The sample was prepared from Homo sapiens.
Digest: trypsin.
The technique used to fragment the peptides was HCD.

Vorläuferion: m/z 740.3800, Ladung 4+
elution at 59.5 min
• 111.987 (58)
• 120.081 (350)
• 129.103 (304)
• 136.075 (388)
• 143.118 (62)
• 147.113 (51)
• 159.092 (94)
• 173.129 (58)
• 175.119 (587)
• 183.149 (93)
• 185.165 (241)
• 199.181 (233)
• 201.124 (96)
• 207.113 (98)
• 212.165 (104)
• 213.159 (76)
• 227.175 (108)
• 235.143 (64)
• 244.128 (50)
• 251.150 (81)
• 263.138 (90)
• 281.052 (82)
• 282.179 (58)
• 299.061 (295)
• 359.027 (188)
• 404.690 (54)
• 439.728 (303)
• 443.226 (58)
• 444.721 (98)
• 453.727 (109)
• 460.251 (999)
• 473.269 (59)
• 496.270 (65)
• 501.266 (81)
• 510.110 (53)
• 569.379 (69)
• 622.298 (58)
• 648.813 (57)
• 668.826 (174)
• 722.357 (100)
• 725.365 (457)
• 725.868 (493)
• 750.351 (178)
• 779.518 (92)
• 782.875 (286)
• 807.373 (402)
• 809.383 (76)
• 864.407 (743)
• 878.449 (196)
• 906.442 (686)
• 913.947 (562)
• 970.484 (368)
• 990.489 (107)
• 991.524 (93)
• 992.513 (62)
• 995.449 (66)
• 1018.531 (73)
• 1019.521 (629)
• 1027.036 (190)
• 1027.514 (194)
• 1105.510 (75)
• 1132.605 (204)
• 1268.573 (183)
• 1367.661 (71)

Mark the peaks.
175.119 [y1 +R] | 460.251 [y4 +GID] | 722.357 [y6 +FD] | 809.383 [y7 +S] | 995.449 [y8 +W] | 668.826 [y11²⁺ +ANR] | 725.365 [y12²⁺ +I] | 782.875 [y13²⁺ +D] | 864.407 [y14²⁺ +Y] | 913.947 [y15²⁺ +V] | 970.484 [y16²⁺ +L] | 1027.036 [y17²⁺ +I] | 622.298 [b6] | 750.351 [b7 +Q] | 807.373 [b8 +G] | 906.442 [b9 +V] | 453.727 [b9²⁺] | 1019.521 [b10 +I] | 1132.605 [b11 +L] | 443.226 [y4-NH3] | 1018.531 [y17-NH3²⁺] | 444.721 [b9-H2O²⁺] | 501.266 [b10-H2O²⁺] | 878.449 [a9] | 185.165 [VI-CO internal] | 199.181 [IL-CO internal] | 213.159 [VI internal] | 227.175 [IL internal] | 235.143 [VY-CO internal] | 263.138 [VY internal] | 120.081 [F immonium] | 136.075 [Y immonium] | 159.092 [W immonium] | 725.868 [y12²⁺ M+1]

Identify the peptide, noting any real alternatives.
SYSRGAQGVILVYDIANRWSFDGIDR
Conf.: high, 99%
Alternatives: none found

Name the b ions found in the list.
b6, b7, b8, b9, b10 and b11.

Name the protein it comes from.
Ras-related protein Rab-40B (RAB40B, Q12829), residues 82 to 107.

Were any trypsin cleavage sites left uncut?
Yes, 2: after R4 and R18.